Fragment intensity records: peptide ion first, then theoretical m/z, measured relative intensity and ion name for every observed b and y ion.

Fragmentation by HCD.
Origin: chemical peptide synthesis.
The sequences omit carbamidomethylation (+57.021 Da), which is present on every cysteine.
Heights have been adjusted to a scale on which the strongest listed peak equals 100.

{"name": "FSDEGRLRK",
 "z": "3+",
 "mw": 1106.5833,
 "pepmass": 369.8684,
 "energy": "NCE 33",
 "ions": [[147.113, 5, "y1"], [235.108, 2, "b2"], [303.214, 2, "y2"], [315.214, 21, "y5²⁺"], [379.735, 57, "y6²⁺"], [416.298, 6, "y3"], [437.249, 19, "y7²⁺"], [480.765, 100, "y8²⁺"]]}

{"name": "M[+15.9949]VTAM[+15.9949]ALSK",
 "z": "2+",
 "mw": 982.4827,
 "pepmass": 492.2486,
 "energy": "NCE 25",
 "ions": [[147.113, 3, "y1"], [234.145, 12, "y2"], [247.111, 35, "b2"], [347.229, 3, "y3"], [348.159, 7, "b3"], [369.197, 3, "y7²⁺"], [418.266, 7, "y4"], [418.731, 2, "y8²⁺"], [419.196, 1, "b4"], [565.301, 7, "y5"], [636.339, 19, "y6"], [637.268, 1, "b6"], [737.386, 100, "y7"], [750.352, 2, "b7"], [836.455, 9, "y8"]]}

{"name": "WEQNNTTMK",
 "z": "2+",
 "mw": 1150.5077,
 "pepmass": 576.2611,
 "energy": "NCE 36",
 "ions": [[147.113, 65, "y1"], [278.153, 66, "y2"], [316.129, 45, "b2"], [379.201, 67, "y3"], [444.188, 5, "b3"], [480.249, 47, "y4"], [594.292, 45, "y5"], [672.274, 10, "b5"], [708.334, 84, "y6"], [836.393, 79, "y7"], [965.436, 100, "y8"]]}

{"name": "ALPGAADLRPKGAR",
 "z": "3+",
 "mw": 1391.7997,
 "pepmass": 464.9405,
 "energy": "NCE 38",
 "ions": [[175.119, 13, "y1"], [185.128, 5, "b2"], [264.666, 1, "y5²⁺"], [303.178, 2, "y3"], [342.717, 2, "y6²⁺"], [399.259, 100, "y7²⁺"], [456.772, 4, "y8²⁺"], [492.291, 5, "y9²⁺"], [527.809, 14, "y10²⁺"], [528.325, 26, "y5"], [556.320, 80, "y11²⁺"], [604.847, 42, "y12²⁺"]]}

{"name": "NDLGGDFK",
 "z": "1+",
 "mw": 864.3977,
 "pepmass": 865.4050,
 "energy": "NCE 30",
 "ions": [[147.113, 25, "y1"], [230.077, 56, "b2"], [294.181, 90, "y2"], [343.161, 80, "b3"], [400.183, 12, "b4"], [409.208, 23, "y3"], [457.204, 8, "b5"], [466.230, 38, "y4"], [523.251, 83, "y5"], [572.231, 38, "b6"], [636.335, 100, "y6"], [751.362, 13, "y7"]]}